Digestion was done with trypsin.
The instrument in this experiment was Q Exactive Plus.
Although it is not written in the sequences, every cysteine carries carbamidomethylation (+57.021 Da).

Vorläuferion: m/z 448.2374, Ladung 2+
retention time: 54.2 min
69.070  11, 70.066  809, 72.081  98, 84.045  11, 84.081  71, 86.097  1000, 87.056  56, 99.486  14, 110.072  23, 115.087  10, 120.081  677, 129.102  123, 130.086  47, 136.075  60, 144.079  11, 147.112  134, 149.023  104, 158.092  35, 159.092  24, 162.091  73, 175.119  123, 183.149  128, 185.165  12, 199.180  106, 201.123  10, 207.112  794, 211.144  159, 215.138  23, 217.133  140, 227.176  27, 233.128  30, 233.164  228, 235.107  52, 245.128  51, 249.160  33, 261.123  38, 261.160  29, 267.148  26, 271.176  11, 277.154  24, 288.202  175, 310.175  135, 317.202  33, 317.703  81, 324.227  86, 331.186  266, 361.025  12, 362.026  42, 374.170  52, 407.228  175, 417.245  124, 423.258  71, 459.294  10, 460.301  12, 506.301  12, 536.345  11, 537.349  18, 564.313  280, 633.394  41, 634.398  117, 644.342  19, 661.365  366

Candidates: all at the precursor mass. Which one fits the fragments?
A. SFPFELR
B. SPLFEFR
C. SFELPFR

A. How many b and y ions match? 7 for A, 1 for B and 4 for C.

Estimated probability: 0.98
Peak labels: 86.097 (Imm-L/I), 70.066 (Imm-P), 207.112 (a2+), 120.081 (Imm-F), 661.365 (y5+), 564.313 (y4+), 331.186 (y5++), 288.202 (y2+), 217.133 (int FP-CO), 417.245 (y3+), 175.119 (y1+), 235.107 (b2+), 374.170 (int PFE), 245.128 (int FP), 158.092 (y1-NH3+), 644.342 (y5-NH3+), 84.045 (Imm-E-H2O), 271.176 (y2-NH3+)